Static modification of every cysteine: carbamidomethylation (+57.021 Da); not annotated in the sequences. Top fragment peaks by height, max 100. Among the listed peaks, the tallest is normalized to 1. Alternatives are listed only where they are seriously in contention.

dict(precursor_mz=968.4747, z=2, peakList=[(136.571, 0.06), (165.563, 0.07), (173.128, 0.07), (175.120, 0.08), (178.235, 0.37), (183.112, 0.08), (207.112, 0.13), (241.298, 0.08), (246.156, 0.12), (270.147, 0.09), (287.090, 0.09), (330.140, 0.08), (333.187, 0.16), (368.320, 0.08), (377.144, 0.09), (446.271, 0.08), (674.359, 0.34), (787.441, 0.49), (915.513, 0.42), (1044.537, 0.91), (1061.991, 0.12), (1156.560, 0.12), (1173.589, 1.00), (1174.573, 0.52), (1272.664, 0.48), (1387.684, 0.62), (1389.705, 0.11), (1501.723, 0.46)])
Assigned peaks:
m/z 175.120: y1 +R
m/z 246.156: y2 +A
m/z 333.187: y3 +S
m/z 446.271: y4 +L
m/z 674.359: y6 +NN
m/z 787.441: y7 +L
m/z 915.513: y8 +Q
m/z 1044.537: y9 +E
m/z 1173.589: y10 +E
m/z 1272.664: y11 +V
m/z 1387.684: y12 +D
m/z 1501.723: y13 +N
m/z 1156.560: y10-NH3
m/z 183.112: b2-H2O
m/z 270.147: b3-H2O
m/z 173.128: a2
m/z 377.144: internal FND
What it could be:
  VTSFNDVEEQLNNLSAR	0.99
Mods: none | Molecular formula: C81H130N24O31 | Monoisotopic mass: 1934.9334 Da | Share of listed intensity explained: 76% | Bond coverage: 12 of 16 | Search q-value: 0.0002 | Taxon: Trichoplusia ni | Neutral mass: 1934.935 Da

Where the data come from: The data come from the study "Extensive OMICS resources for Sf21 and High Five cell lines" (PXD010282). Species listed for the study: Spodoptera frugiperda and Trichoplusia ni. Sample conditions: strain: High Five; material: cells; extract: tryptic peptides, high pH reversed-phase prefractionated; method: MaxQuant Andromeda peak list, HCD FTMS. Peptides were produced with trypsin as the protease. These are deconvoluted peaks, so an ion of higher charge, the precursor included, can appear at its 1+ m/z.